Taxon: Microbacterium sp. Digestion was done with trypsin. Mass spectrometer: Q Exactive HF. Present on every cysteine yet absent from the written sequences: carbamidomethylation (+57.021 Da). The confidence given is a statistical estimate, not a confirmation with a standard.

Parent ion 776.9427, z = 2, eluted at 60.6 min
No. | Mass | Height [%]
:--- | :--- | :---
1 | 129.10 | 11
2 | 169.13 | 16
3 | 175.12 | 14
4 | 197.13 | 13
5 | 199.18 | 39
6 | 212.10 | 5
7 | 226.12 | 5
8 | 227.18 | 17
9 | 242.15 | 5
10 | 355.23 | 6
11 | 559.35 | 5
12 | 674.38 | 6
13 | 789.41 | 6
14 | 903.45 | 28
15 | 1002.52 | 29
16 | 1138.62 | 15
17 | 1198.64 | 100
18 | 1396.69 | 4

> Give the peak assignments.
175.12: y1
559.35: y5
674.38: y6
789.41: y7
903.45: y8
1002.52: y9
1198.64: y11
227.18: b2
355.23: b3
199.18: a2
169.13: internal-PV-CO
197.13: internal-PV
226.12: internal-QP
242.15: internal-LQ

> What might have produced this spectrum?
LLQPVVNDDTAIVR
Certainty: 0.90

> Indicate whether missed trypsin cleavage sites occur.
Count: 0.

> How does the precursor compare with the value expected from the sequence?
Compared with the calculated m/z (776.9383), the error amounts to +5.7 ppm.

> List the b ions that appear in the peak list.
b2 and b3.